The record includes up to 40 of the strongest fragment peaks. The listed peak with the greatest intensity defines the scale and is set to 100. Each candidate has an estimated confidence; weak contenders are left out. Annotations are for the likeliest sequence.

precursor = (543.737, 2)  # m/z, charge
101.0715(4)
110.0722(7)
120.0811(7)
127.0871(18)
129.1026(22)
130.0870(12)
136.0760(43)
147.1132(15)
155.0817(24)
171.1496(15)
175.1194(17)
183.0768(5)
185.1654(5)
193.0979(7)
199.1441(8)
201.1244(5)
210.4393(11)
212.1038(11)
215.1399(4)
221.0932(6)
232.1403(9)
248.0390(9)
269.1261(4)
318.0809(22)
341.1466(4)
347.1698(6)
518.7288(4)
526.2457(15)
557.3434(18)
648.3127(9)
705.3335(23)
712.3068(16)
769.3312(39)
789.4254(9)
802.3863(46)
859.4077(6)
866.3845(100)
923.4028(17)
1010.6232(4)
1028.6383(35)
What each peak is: y1 +R 175.12, y4 +GFM(ox) 526.25, y6 +GE 712.31, y7 +G 769.33, y8 +P 866.38, y9 +G 923.40, b2 +YG 221.09, y6-CH4SO 648.31, y7-CH4SO 705.33, y8-CH4SO 802.39, y9-CH4SO 859.41, a2 193.10, int. GP-CO 127.09, int. GP 155.08, int. GPG 212.10, int. GPGG 269.13, int. PGGE 341.15, imm. F 120.08, imm. Y 136.08
Best candidate: YGPGGEGFM(ox)R
Match confidence: very strong, 99%
PTMs: oxidation on M9; Calculated mass: 1085.4600 Da; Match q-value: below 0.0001; Protein: Cystathionine beta-lyase PatB (patB, Q08432); Protein positions: 356-365; Species: Bacillus subtilis; Observed mass: 1085.459 Da; Order not shown by the fragments: G5-E6, G7-M9

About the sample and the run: Derived from Bacillus subtilis subsp. subtilis str. 168. Experimental condition: strain: 168. Peptides were produced with trypsin as the protease. Acquisition instrument: Q Exactive.